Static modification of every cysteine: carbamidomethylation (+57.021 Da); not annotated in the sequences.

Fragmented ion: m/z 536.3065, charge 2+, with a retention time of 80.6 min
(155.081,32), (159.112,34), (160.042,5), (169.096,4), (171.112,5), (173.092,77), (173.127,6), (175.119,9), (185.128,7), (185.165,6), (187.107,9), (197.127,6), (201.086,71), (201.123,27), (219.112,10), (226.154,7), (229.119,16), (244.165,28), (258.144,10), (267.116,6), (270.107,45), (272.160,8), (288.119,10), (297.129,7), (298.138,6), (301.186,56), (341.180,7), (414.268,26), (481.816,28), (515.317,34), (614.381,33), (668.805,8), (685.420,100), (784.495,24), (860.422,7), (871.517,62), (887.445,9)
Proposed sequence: AESVAVTLGPK
Estimated confidence: 0.99
Competing matches: nothing close
Mods: none
Monoisotopic mass: 1070.5972 Da
Backbone bonds with an ion: 8 of 10
Termini: one end was not made by the enzyme
Interpreted peaks:
- 685.420: y7
- 173.092: a2
- 201.086: b2
- 871.517: y9
- 301.186: y3
- 270.107: b3-H2O
- 515.317: y5
- 159.112: internal-SV-CO
- 614.381: y6
- 155.081: internal-GP
- 244.165: y2
- 201.123: internal-VT
- 414.268: y4
- 784.495: y8
- 288.119: b3
- 258.144: internal-SVA
- 187.107: internal-SV
- 272.160: internal-AVT
- 226.154: y2-H2O
- 173.127: internal-VT-CO
- 171.112: internal-VA
- 169.096: internal-SV-H2O

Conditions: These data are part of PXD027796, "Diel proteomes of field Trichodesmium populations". Sample conditions: organism: Trichodesmium; material: colonies of mixed morphology; setting: open ocean surface, subtropical Atlantic; extract: SDS protein extract, tryptic digest. The peptides result from digestion with trypsin. Tandem mass spectra were obtained on Q Exactive HF.